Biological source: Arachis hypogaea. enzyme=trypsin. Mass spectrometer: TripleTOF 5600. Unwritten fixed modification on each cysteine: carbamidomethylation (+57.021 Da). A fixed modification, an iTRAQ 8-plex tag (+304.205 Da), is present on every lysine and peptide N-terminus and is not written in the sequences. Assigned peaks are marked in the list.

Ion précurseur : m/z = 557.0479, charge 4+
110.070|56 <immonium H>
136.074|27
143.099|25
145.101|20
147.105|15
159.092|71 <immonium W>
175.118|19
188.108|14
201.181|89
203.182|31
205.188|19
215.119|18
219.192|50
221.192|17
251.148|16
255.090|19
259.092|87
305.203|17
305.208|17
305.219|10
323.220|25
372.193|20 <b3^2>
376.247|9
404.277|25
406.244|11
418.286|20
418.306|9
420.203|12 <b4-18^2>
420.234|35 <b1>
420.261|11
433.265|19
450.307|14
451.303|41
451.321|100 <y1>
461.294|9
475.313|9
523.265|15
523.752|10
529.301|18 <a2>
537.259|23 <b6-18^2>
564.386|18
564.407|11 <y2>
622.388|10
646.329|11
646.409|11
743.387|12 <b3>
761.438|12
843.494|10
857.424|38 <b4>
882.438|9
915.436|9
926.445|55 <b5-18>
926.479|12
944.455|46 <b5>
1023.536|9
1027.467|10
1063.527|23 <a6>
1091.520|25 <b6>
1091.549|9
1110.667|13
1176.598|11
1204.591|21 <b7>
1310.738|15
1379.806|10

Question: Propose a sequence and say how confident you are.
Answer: DHWNSFIVENDLK - 99%